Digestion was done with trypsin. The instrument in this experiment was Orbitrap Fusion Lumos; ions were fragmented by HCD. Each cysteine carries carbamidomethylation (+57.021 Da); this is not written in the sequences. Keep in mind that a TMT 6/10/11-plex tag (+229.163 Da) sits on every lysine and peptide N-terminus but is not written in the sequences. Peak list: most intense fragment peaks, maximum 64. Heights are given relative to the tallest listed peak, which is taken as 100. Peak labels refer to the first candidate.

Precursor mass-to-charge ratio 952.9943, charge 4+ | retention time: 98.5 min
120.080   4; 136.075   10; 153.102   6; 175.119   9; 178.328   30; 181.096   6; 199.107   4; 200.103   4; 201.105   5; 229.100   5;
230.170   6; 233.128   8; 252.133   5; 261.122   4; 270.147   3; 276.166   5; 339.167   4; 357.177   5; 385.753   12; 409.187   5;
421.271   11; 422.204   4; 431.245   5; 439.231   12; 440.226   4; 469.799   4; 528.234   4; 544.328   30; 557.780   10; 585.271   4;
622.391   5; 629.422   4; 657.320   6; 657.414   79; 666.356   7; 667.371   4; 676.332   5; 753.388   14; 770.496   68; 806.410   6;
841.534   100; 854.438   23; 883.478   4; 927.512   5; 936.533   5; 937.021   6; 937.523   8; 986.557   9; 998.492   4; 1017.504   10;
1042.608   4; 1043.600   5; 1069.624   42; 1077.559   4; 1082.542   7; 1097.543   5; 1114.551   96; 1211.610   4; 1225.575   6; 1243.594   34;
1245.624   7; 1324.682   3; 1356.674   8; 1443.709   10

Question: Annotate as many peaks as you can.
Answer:
175.12,y1 +R
276.17,y2 +T
439.23,y3 +Y
666.36,y5 +NI
753.39,y6 +S
854.44,y7 +T
1017.50,y8 +Y
1114.55,y9 +P
557.78,y9++
1243.59,y10 +E
1356.67,y11 +I
1443.71,y12 +S
431.25,b2 +NS
544.33,b3 +L
657.41,b4 +L
770.50,b5 +I
841.53,b6 +A
1069.62,b8 +PM
422.20,y3-NH3
1225.58,y10-H2O
629.42,a4
181.10,internal PT-H2O
199.11,internal PT
200.10,internal AQ
201.11,internal PM-CO
229.10,internal PM
233.13,internal PY-CO
252.13,internal PTA-H2O
261.12,internal PY
270.15,internal PTA
357.18,internal PTAS
585.27,internal PMPTAS
676.33,internal PYTSNI
136.08,immonium Y
230.17,intact tag

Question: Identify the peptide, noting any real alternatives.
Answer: NSLLIAPMPTASTAQILGNNESIEPYTSNIYTR
Certainty: very strong
Other candidates: -